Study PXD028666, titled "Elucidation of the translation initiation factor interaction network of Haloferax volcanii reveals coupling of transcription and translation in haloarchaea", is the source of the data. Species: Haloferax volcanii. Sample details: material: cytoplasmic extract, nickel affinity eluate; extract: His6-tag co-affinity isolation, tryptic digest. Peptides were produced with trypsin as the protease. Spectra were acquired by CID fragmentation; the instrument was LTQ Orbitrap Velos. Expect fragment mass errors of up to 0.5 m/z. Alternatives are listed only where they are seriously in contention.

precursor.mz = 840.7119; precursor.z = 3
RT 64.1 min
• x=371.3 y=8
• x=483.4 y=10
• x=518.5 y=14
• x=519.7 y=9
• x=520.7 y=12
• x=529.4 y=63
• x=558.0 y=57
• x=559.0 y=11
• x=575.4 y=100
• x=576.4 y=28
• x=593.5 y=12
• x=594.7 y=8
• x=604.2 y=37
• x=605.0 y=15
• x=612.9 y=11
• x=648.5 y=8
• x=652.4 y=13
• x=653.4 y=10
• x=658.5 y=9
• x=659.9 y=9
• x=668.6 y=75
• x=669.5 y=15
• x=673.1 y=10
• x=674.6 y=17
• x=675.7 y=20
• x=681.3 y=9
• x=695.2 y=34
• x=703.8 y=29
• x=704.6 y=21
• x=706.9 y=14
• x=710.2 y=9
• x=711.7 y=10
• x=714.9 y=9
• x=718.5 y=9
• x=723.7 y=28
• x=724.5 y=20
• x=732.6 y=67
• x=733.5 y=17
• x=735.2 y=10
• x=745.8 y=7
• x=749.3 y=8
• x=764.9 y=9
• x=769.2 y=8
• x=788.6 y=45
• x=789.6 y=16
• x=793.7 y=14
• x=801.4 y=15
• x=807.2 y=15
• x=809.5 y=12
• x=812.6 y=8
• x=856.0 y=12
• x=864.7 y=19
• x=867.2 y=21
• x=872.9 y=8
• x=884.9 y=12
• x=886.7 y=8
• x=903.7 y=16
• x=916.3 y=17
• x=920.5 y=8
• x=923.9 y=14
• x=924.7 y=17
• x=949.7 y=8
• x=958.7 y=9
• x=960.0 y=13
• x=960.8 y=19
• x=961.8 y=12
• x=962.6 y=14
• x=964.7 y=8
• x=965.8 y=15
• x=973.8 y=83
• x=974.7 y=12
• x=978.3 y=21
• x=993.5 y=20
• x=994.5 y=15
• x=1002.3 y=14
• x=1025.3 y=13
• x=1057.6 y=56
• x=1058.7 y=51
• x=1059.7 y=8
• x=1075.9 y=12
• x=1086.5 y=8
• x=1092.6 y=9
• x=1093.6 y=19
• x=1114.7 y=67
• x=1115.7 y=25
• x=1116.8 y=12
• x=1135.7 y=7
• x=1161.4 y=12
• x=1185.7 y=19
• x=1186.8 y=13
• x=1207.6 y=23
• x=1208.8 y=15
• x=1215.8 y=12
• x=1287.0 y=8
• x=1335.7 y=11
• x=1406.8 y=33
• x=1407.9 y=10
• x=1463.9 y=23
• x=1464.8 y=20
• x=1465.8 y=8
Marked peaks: y3 at 371.3, y4 at 518.5, y5 at 575.4, y6 at 674.6, y7 at 788.6, y8 at 903.7, y10 at 1057.6, y10^2 at 529.4, y11 at 1114.7, y11^2 at 558.0, y12 at 1185.7, y12^2 at 593.5, y14^2 at 714.9, b8 at 993.5, b9 at 1092.6, b10 at 1207.6, b10^2 at 604.2, b11 at 1335.7, b11^2 at 668.6, b12 at 1406.8, b12^2 at 703.8, b13^2 at 732.6, b15^2 at 809.5, b16^2 at 867.2, b17^2 at 923.9, b18^2 at 973.8, b19^2 at 1002.3, y8-17 at 886.7, b12-18^2 at 695.2, b18-18^2 at 964.7, y5+i at 576.4, y7+i at 789.6, b8+i at 994.5, y11+i at 1115.7, y12+i at 1186.8, b10+i at 1208.8, b12+i at 1407.9
ID: TVEMHHEEVDQAGPGDNVGFN(-17.03)VR (confidence 70%); else none of these (confidence 30%)
Observed mass: 2519.114 Da